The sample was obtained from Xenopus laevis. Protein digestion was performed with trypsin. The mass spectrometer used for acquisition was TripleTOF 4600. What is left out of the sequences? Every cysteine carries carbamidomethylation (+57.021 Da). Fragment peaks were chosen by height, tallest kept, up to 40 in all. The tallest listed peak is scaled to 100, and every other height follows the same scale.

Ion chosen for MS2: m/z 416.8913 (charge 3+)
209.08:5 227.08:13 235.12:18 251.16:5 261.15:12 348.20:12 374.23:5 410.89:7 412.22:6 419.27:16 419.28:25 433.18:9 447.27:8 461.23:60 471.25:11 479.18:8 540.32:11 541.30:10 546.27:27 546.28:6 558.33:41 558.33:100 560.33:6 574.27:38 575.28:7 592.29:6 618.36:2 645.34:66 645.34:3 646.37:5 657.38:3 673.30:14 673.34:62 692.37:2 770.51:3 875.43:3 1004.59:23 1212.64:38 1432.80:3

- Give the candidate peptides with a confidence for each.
  EDPHIVPSINK
Assignment confidence: 98%
Could also be: -

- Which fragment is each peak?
  y2+ +NK	261.15
y5+ +PSI	558.33
y9+	1004.59
b4+	479.18
b8+	875.43
y5-H2O+	540.32
y5-NH3+	541.30
b5-H2O+	574.27
b6-H2O+	673.34
p-H2O+++	410.89
internal PHI	348.20